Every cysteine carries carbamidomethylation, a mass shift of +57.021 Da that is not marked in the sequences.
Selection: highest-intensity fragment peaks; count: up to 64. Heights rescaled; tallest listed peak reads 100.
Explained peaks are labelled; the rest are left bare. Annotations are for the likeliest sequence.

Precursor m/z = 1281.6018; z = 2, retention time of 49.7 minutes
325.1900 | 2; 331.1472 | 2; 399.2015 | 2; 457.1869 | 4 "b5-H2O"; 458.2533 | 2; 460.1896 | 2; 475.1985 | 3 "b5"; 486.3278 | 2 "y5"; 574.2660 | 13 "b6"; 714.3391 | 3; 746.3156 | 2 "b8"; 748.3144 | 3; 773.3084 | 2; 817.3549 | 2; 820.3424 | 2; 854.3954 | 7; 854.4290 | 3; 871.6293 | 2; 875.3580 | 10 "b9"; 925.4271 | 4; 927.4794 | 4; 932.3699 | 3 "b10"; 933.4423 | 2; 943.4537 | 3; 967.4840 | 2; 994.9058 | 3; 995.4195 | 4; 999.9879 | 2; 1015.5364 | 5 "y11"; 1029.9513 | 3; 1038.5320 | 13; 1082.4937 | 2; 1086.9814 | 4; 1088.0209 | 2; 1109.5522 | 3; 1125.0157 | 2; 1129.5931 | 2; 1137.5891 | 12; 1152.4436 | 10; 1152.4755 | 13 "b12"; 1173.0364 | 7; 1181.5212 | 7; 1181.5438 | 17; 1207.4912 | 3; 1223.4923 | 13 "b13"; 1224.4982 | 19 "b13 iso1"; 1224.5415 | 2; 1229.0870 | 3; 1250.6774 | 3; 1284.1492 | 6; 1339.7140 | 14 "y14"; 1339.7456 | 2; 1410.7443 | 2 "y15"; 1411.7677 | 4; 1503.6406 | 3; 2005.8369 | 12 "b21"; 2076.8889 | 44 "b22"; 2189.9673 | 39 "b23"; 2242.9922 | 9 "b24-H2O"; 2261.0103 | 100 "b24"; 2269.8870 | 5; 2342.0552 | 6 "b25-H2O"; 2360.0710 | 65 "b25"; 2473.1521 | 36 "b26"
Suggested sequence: GMNTAVGDEGGYAPNLGSNAEALAVIA
Reliability: 0.99
Runners-up: -
Calculated mass: 2561.2068 Da; Cleavages seen: 14 of 26; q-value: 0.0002; Organism: Escherichia coli; Observed mass: 2561.189 Da; Termini: one end was not made by the enzyme; Residues whose order the peaks leave open: G1-A5, G7-D8, G11-Y12, P14-L16, G17-E21

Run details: Species listed for the study: Saccharomyces cerevisiae and Escherichia coli str. K-12 substr. W3110. Conditions of this sample: extract: newly synthesised protein eluate (amino acid-blocked streptavidin beads). The peptides come from proteins digested with trypsin. MS instrument: Bruker Daltonics timsTOF series.